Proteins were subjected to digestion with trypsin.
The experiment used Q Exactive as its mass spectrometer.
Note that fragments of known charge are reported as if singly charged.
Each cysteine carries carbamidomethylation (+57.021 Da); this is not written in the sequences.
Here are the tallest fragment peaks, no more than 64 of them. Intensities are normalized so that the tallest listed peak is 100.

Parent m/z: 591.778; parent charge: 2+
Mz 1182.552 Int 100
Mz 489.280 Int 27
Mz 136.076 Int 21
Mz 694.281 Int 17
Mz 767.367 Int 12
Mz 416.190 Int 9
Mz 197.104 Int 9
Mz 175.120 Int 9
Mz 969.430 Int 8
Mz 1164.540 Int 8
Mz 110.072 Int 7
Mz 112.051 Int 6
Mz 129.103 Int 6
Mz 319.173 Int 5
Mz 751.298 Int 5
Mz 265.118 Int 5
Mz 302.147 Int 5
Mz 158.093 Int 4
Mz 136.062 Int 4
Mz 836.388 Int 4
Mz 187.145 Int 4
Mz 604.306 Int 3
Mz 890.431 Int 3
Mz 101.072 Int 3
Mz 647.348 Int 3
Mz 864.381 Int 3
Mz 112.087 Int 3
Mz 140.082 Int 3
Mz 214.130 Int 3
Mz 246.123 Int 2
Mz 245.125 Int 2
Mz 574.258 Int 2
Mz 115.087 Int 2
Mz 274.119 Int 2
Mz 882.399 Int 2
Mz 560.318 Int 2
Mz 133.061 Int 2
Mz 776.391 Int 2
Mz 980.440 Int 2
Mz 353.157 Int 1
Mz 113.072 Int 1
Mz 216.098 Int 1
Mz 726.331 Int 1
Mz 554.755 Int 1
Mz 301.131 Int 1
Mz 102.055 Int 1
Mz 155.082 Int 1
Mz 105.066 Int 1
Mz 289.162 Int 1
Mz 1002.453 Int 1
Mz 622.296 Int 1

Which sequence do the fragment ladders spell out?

Precursor at m/z 591.778 and 2+, hence neutral mass 1181.541 Da.

y fragments, read from the C-terminus, starting with one water and one proton (19.018):
y1 175.120: +156.102 = R
y3 319.173: +144.053 = possibly G + S
y5 489.280: +170.107 = possibly A + V, or G + L/I
y6 604.306: +115.026 = D
y7 767.367: +163.061 = Y
y8 882.399: +115.032 = D
y9 969.430: +87.031 = S
Remainder from the last y ion to MH+: 213.12 = possibly G + R, or N + V

b ladder as read from the N-terminus, with a proton (1.007) as the base:
b2 214.130: +213.123 = possibly G + R, or N + V
b4 416.190: +202.060 = possibly A + M, or D + S
b6 694.281: +278.091 = possibly D + Y, or F + M, or M + M(+15.99)
b7 751.298: +57.017 = G
b8 864.381: +113.083 = L/I
Subtract the last b ion from the whole peptide (MH+, less water): 300.16 = a gap, not read here

Sequence with mass gaps: <213.123>SDYDGL<144.053>R. Any L could be I.

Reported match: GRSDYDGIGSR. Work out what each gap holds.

- GR: calculated 213.123, observed 213.123
- GS: calculated 144.053, observed 144.053
Whole peptide: calculated 1181.543 Da, measured 1181.541.

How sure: secure
Ions assigned: y1 = 175.120 | y3 = 319.173 | y5 = 489.280 | y6 = 604.306 | y7 = 767.367 | y8 = 882.399 | y9 = 969.430 | b2 = 214.130 | b4 = 416.190 | b6 = 694.281 | b7 = 751.298 | b8 = 864.381 | y1-NH3 = 158.093 | y2-NH3 = 245.125 | y3-NH3 = 302.147 | y10-NH3(2+) = 554.755 | b2-NH3 = 197.104 | a8 = 836.388 | precursor = 1182.552 | immonium R-NH3 = 112.087 | immonium Y = 136.076